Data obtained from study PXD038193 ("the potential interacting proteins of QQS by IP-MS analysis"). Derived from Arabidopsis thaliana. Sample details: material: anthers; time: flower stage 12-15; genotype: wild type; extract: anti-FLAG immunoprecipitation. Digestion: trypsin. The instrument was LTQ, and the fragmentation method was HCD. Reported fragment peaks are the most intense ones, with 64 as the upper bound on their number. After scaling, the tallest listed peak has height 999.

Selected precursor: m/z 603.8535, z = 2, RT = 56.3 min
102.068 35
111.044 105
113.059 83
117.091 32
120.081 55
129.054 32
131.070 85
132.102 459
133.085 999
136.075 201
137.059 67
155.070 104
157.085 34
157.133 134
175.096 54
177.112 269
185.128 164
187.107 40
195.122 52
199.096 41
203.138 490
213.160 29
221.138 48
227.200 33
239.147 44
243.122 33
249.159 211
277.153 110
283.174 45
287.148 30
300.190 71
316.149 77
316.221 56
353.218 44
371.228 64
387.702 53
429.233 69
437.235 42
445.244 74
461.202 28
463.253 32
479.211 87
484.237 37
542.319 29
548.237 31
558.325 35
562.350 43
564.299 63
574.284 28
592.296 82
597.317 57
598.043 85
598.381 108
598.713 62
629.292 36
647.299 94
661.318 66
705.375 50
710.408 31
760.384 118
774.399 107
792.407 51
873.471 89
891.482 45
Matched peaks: 203.14 (y2), 132.10 (y1), 249.16 (a2), 136.08 (Y immonium), 185.13 (y2-H2O), 277.15 (b2), 774.40 (b7-H2O), 873.47 (b8-H2O), 479.21 (b4), 592.30 (b5), 316.15 (int. LSD), 300.19 (int. LSV), 429.23 (int. LSDI), 371.23 (int. SVLA), 564.30 (a5), 316.22 (y3), 792.41 (b7), 705.38 (b6), 891.48 (b8), 461.20 (b4-H2O), 574.28 (b5-H2O)
Likeliest peptide: YLSDILSVLAL
Est. probability: 95%
Other candidates: none in contention
Modifications: none
Calculated monoisotopic mass: 1205.6907 Da
Mass error: +1.4 ppm
Backbone bonds with an ion: 8 of 10
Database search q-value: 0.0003
Measured neutral mass: 1205.692 Da